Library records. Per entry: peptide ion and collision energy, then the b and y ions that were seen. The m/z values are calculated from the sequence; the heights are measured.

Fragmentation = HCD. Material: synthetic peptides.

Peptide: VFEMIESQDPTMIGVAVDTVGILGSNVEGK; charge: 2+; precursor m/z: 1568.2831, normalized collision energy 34
247.14,"693" <b(2)>
333.18,"387" <y(3)>
376.19,"1000" <b(3)>
432.25,"264" <y(4)>
507.23,"525" <b(4)>
546.29,"354" <y(5)>
633.32,"389" <y(6)>
690.34,"964" <y(7)>
803.43,"863" <y(8)>
973.53,"742" <y(10)>
1072.60,"293" <y(11)>
1173.65,"382" <y(12)>
1288.67,"424" <y(13)>
1458.78,"300" <y(15)>
1614.87,"351" <y(17)>

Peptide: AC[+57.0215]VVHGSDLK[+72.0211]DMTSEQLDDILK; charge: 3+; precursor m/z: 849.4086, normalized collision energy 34
147.11,"818" <y(1)>
187.14,"98" <y(3)++>
260.20,"484" <y(2)>
373.28,"147" <y(3)>
488.31,"363" <y(4)>
581.30,"76" <y(10)++>
603.33,"548" <y(5)>
624.29,"383" <b(6)>
627.79,"98" <b(11)++>
711.32,"95" <b(7)>
716.42,"453" <y(6)>
743.84,"164" <b(13)++>
844.48,"328" <y(7)>
973.52,"365" <y(8)>
1060.55,"1000" <y(9)>
1161.60,"674" <y(10)>
1292.64,"178" <y(11)>
1407.67,"401" <y(12)>

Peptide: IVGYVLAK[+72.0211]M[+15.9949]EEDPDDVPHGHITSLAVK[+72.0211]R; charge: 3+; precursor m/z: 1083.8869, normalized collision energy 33
175.12,"189" <y(1)>
213.16,"414" <b(2)>
270.18,"206" <b(3)>
433.24,"157" <b(4)>
532.31,"169" <b(5)>
694.39,"557" <y(12)++>
743.93,"214" <y(13)++>
907.48,"1000" <y(16)++>
1094.04,"159" <y(19)++>
1153.67,"255" <y(10)>
1167.56,"302" <y(20)++>
1267.61,"160" <y(21)++>
1303.13,"140" <y(22)++>
1359.67,"172" <y(23)++>
1387.78,"531" <y(12)>
1486.85,"135" <y(13)>
1813.96,"187" <y(16)>

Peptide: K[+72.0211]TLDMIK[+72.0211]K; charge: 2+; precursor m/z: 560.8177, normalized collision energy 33
147.11,"397" <y(1)>
302.17,"350" <b(2)>
347.23,"980" <y(2)>
410.24,"18" <y(6)++>
415.26,"101" <b(3)>
460.31,"233" <y(3)>
487.76,"17" <b(7)++>
530.28,"144" <b(4)>
591.35,"292" <y(4)>
661.32,"65" <b(5)>
706.38,"495" <y(5)>
774.41,"80" <b(6)>
819.46,"1000" <y(6)>
920.51,"690" <y(7)>

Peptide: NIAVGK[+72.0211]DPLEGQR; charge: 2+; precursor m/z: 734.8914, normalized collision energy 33
175.12,"88" <y(1)>
228.13,"592" <b(2)>
299.17,"492" <b(3)>
303.18,"10" <y(2)>
350.19,"13" <y(6)++>
360.20,"148" <y(3)>
398.24,"38" <b(4)>
455.26,"12" <b(5)>
489.24,"45" <y(4)>
507.76,"12" <y(8)++>
536.28,"10" <y(9)++>
585.81,"23" <y(10)++>
602.33,"15" <y(5)>
621.33,"8" <y(11)++>
655.38,"9" <b(6)>
699.38,"1000" <y(6)>
770.40,"5" <b(7)>
814.41,"214" <y(7)>
1014.52,"96" <y(8)>
1071.54,"823" <y(9)>
1109.58,"45" <b(10)>
1170.61,"392" <y(10)>
1241.65,"438" <y(11)>

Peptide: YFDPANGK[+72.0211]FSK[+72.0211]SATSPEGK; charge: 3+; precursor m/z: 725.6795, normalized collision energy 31
147.11,"236" <y(1)>
204.13,"279" <y(2)>
311.14,"228" <b(2)>
333.18,"62" <y(3)>
345.18,"37" <y(7)++>
388.69,"2" <y(8)++>
426.17,"399" <b(3)>
430.23,"1000" <y(4)>
488.75,"40" <y(9)++>
517.26,"270" <y(5)>
523.22,"40" <b(4)>
532.27,"48" <y(10)++>
594.26,"180" <b(5)>
605.80,"18" <y(11)++>
618.31,"516" <y(6)>
689.35,"322" <y(7)>
700.33,"17" <b(11)++>
705.86,"14" <y(12)++>
734.37,"7" <y(13)++>
765.32,"2" <b(7)>
776.38,"897" <y(8)>
976.49,"159" <y(9)>
1063.53,"207" <y(10)>
1112.50,"5" <b(9)>
1199.54,"61" <b(10)>
1210.59,"125" <y(11)>
1467.73,"27" <y(13)>

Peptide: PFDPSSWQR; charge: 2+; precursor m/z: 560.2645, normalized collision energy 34
175.12,"219" <y(1)>
245.13,"90" <b(2)>
303.18,"19" <y(2)>
360.16,"218" <b(3)>
380.69,"47" <y(6)++>
576.29,"29" <y(4)>
663.32,"62" <y(5)>
760.37,"1000" <y(6)>
875.40,"215" <y(7)>
1022.47,"130" <y(8)>

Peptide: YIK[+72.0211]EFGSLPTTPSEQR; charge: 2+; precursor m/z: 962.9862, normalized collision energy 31
175.12,"91" <y(1)>
277.15,"72" <b(2)>
303.18,"80" <y(2)>
432.22,"28" <y(3)>
477.27,"256" <b(3)>
519.25,"11" <y(4)>
554.29,"6" <b(9)++>
606.31,"99" <b(4)>
616.30,"362" <y(5)>
655.34,"9" <b(11)++>
717.35,"85" <y(6)>
724.85,"3" <y(13)++>
753.38,"31" <b(5)>
810.40,"14" <b(6)>
818.40,"40" <y(7)>
824.91,"10" <y(14)++>
875.93,"2" <b(15)++>
881.45,"11" <y(15)++>
897.44,"68" <b(7)>
915.45,"1000" <y(8)>
1010.52,"14" <b(8)>
1028.54,"125" <y(9)>
1115.57,"90" <y(10)>
1172.59,"275" <y(11)>
1319.66,"217" <y(12)>
1448.70,"132" <y(13)>
1648.82,"29" <y(14)>

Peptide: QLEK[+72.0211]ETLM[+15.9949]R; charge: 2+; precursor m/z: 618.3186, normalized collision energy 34
175.12,"1000" <y(1)>
242.15,"251" <b(2)>
322.15,"165" <y(2)>
371.19,"169" <b(3)>
433.23,"132" <y(6)++>
435.24,"157" <y(3)>
536.29,"671" <y(4)>
665.33,"753" <y(5)>
865.44,"384" <y(6)>
994.49,"482" <y(7)>
1107.57,"74" <y(8)>